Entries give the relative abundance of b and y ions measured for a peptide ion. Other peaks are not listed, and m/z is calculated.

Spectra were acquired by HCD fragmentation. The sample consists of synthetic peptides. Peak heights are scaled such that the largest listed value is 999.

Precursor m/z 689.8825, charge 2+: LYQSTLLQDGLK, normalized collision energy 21
147.113	90	y1
260.197	20	y2
277.155	500	b2
317.218	100	y3
405.213	470	b3
432.245	150	y4
492.245	110	b4
551.809	999	y10++
560.304	320	y5
593.293	90	b5
633.340	300	y11++
673.388	509	y6
706.377	130	b6
786.472	310	y7
819.461	60	b7
887.520	220	y8
947.520	30	b8
974.552	639	y9
1062.547	20	b9
1102.610	440	y10
1232.652	30	b11
1265.674	20	y11

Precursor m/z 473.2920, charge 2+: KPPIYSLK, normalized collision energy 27
147.113	160	y1
226.155	140	b2
260.197	40	y2
347.229	30	y3
360.718	80	y6++
409.245	999	y7++
510.292	60	y4
599.355	20	b5
623.376	20	y5
686.387	40	b6
720.429	629	y6
799.471	120	b7
817.482	619	y7

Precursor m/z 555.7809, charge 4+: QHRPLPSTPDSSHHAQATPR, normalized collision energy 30
272.172	40	y2
316.685	20	b5++
365.211	20	b6++
373.219	20	y3
390.709	150	y7++
406.207	10	b11+++
408.727	10	b7++
435.209	460	y12+++
444.257	50	y4
459.251	90	b8++
468.892	70	y13+++
502.755	20	y9++
530.254	70	y15+++
546.271	220	y10++
572.315	110	y5
603.784	190	y11++
632.363	100	b5
643.352	220	y6
652.311	999	y12++
698.019	20	y19+++
702.834	140	y13++
746.350	120	y14++
780.411	110	y7
794.877	70	y15++
816.448	20	b7
917.495	60	b8

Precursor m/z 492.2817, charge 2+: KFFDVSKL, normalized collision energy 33
132.102	250	y1
260.197	999	y2
276.171	333	b2
347.229	750	y3
423.239	333	b3
446.297	416	y4
538.266	416	b4
561.324	416	y5
637.334	416	b5
708.393	999	y6
724.366	416	b6
852.461	250	b7
855.461	916	y7